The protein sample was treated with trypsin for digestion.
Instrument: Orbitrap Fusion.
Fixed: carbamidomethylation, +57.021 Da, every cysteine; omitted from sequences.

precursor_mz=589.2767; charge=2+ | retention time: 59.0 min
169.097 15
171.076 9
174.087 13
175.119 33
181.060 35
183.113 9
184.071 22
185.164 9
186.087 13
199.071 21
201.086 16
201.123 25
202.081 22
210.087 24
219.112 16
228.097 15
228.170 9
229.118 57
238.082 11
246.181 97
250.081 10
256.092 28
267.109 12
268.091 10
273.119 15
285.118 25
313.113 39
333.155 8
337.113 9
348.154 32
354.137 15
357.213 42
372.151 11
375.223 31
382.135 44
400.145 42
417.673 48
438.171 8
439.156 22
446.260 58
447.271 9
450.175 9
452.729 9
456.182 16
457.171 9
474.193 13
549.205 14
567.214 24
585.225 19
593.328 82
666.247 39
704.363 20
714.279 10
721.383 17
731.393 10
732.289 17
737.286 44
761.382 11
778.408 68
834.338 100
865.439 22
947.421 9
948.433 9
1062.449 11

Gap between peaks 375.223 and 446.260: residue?
Taking the difference yields 71.037, in agreement with alanine (A), residue mass 71.037.

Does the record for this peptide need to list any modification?
Yes, list cyclisation to pyroglutamate on the N-terminus.

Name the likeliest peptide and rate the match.
[-17.0265]-QSGGSGQFAEVK (99%)

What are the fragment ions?
246.181  y2
375.223  y3
446.260  y4
593.328  y5
721.383  y6
778.408  y7
865.439  y8
199.071  b2
256.092  b3
313.113  b4
400.145  b5
457.171  b6
585.225  b7
732.289  b8
228.170  y2-H2O
357.213  y3-H2O
704.363  y6-NH3
761.382  y7-NH3
452.729  y9-H2O++
181.060  b2-H2O
238.082  b3-H2O
382.135  b5-H2O
439.156  b6-H2O
567.214  b7-H2O
714.279  b8-H2O
171.076  a2
228.097  a3
285.118  a4
372.151  a5
184.071  internal-SGG-H2O
186.087  internal-GQ
201.086  internal-AE
202.081  internal-SGG
219.112  internal-FA
273.119  internal-SGQ
333.155  internal-GQF
348.154  internal-FAE
Likely interfering peptide: IDLPASECDR, 2+, precursor 588.27. Ions: y1 175.119, b2 229.118, y3 450.175, y5 666.247, y6 737.286, y7 834.338, y8 947.421, y9 1062.449